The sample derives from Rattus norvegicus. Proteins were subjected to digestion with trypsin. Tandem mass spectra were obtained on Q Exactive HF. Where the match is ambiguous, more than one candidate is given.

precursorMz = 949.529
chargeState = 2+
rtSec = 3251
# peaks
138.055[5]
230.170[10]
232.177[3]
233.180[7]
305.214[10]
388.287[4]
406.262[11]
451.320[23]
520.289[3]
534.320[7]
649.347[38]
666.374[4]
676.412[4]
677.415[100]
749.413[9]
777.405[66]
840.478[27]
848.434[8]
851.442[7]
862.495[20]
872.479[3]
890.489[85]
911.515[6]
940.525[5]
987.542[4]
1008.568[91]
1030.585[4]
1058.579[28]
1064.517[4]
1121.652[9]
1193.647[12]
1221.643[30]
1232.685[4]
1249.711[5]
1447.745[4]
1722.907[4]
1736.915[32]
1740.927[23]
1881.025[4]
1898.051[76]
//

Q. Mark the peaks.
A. y1 = 451.320, y3 = 677.415, y4 = 840.478, y5 = 911.515, y6 = 1008.568, y7 = 1121.652, y8 = 1249.711, b1 = 406.262, b2 = 534.320, b3 = 649.347, b4 = 777.405, b5 = 890.489, b6 = 987.542, b7 = 1058.579, b8 = 1221.643, b10 = 1447.745, y8-NH3 = 1232.685, b5-H2O = 872.479, a4 = 749.413, a5 = 862.495, a7 = 1030.585, a8 = 1193.647, p-H2O^2+ = 940.525, p = 1898.051, tag ion = 305.214

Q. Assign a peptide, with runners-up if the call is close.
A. {"(tmtpro)-TQDQLPAYPEK(tmtpro)": 0.99}

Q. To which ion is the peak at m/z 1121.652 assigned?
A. For m/z 1121.652, the assignment is y7: the last 7 residues (LPAYPEK), charge 1+.

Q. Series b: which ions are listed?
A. b1, b2, b3, b4, b5, b6, b7, b8 and b10.

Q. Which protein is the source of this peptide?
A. Trafficking protein particle complex subunit 8 (Trappc8, F1M9W9), residues 1215 to 1225.